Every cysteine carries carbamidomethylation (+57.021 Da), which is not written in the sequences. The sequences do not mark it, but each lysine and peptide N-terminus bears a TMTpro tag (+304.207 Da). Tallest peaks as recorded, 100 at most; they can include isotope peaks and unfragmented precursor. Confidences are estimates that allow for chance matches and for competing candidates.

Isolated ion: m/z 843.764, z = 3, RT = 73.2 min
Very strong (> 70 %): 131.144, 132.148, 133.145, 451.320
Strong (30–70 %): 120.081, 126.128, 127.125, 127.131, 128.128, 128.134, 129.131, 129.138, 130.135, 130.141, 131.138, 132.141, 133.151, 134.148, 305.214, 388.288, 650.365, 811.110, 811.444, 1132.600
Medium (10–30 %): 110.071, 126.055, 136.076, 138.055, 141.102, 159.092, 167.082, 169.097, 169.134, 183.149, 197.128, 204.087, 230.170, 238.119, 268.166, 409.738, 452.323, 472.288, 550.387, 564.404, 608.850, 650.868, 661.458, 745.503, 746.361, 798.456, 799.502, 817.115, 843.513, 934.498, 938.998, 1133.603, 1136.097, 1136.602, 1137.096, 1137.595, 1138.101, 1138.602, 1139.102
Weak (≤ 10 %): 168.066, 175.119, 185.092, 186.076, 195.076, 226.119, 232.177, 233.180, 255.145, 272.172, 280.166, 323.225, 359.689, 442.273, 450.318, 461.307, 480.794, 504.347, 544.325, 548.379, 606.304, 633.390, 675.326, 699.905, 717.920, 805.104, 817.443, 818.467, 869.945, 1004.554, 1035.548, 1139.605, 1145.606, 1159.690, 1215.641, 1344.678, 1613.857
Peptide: ERLDGLVET(ph)PTGYIESLPR
Confidence in the match: high, 85%
Other contenders: nothing close
Matched intensity: 61%
Cleavages seen: 9 of 18
Source protein: Nucleosome assembly protein 1-like 1 (NAP1L1, P55209)
Position in protein: 54-72
Peptide ends: one end was not made by the enzyme
Order taken from the database: E1-D4, G5-V7, G12-E15, S16-L17
Peaks accounted for: reporter ion = 126.128 | reporter ion = 127.125 | reporter ion = 127.131 | reporter ion = 128.128 | reporter ion = 128.134 | reporter ion = 129.131 | reporter ion = 129.138 | reporter ion = 130.135 | reporter ion = 130.141 | reporter ion = 131.138 | reporter ion = 131.144 | reporter ion = 132.141 | reporter ion = 132.148 | reporter ion = 133.145 | reporter ion = 133.151 | reporter ion = 134.148 | imm Y = 136.076 | y1 = 175.119 | y2-NH3 = 255.145 | y2 = 272.172 | tag ion = 305.214 | b4++ = 409.738 | y4 = 472.288 | b7++ = 544.325 | b8++ = 608.850 | b9-H3PO4++ = 650.365 | b9-H3PO4++ isotope = 650.868 | precursor-H3PO4+++ = 811.110 | precursor-H3PO4+++ isotope = 811.444 | b4 = 818.467 | y8 = 934.498 | y9 = 1035.548 | y10 = 1132.600 | y10 isotope = 1133.603 | y11-H3PO4 = 1215.641 | y12-H3PO4 = 1344.678 | y15-H3PO4 = 1613.857

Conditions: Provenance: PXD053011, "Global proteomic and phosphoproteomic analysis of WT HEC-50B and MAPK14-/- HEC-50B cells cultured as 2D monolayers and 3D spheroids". Species sampled: Homo sapiens. CSK lysis, reduction/alkylation, LysC/trypsin digestion, TMTpro 16plex labelling, pooling, high pH reversed-phase fractionation, Fe-NTA phosphopeptide enrichment; nanoLC on Aurora C18, 100 min gradient, Orbitrap Exploris 480 turboTMTpro, HCD. Experimental condition: strain: HEC-50B; material: cells; time: 12 days culture; extract: phosphopeptides (Fe-NTA enrichment); mixed conditions: wild type and MAPK14 knockout, 2D monolayer and 3D spheroid; fraction: 2. Enzyme: trypsin. The mass spectrometer used was Orbitrap Exploris 480, with HCD as the fragmentation method.